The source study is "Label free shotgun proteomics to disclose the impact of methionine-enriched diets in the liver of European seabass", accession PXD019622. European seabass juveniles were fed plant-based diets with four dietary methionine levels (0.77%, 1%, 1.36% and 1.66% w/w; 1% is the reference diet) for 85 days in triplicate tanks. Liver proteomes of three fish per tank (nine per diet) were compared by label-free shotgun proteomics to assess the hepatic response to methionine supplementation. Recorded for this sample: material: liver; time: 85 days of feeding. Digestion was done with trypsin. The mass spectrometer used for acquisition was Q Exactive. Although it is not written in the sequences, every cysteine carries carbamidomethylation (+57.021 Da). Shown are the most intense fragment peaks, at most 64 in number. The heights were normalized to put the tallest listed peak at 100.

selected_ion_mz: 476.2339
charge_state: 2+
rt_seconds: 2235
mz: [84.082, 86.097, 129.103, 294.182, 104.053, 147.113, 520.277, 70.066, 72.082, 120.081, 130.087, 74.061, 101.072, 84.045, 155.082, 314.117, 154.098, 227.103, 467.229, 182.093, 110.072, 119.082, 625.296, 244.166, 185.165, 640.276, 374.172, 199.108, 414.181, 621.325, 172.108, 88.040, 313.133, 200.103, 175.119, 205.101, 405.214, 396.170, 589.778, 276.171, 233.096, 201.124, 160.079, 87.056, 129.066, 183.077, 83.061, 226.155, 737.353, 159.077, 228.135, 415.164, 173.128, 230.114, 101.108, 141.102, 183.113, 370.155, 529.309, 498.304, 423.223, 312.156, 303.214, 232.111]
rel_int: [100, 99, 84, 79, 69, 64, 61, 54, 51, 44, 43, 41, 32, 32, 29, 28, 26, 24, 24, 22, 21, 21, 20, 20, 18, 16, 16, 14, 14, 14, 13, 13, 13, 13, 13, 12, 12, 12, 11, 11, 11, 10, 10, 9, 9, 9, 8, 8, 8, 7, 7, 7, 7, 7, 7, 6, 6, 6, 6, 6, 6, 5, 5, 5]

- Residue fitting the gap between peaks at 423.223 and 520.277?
  The match is proline (P): gap 97.054, residue mass 97.053.

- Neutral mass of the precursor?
  Evaluating 2 × (m/z − 1.00728) gives 950.453 Da.

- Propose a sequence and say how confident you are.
  1. QAMTPEFK (high, 99%)

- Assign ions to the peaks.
  147.113 = y1+ | 294.182 = y2+ | 423.223 = y3+ | 520.277 = y4+ | 621.325 = y5+ | 200.103 = b2+ | 129.103 = y1-H2O+ | 130.087 = y1-NH3+ | 276.171 = y2-H2O+ | 405.214 = y3-H2O+ | 182.093 = b2-H2O+ | 183.077 = b2-NH3+ | 313.133 = b3-H2O+ | 314.117 = b3-NH3+ | 414.181 = b4-H2O+ | 415.164 = b4-NH3+ | 640.276 = b6-H2O+ | 101.072 = a1+ | 172.108 = a2+ | 467.229 = p-H2O++ | 199.108 = int(TP) | 205.101 = int(MT-CO) | 227.103 = int(PE) | 233.096 = int(MT) | 374.172 = int(PEF) | 70.066 = Imm-P | 74.061 = Imm-T | 84.045 = Imm-E-H2O | 84.082 = Imm-K-NH3 | 101.108 = Imm-K | 104.053 = Imm-M | 120.081 = Imm-F

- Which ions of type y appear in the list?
  y1, y2, y3, y4 and y5.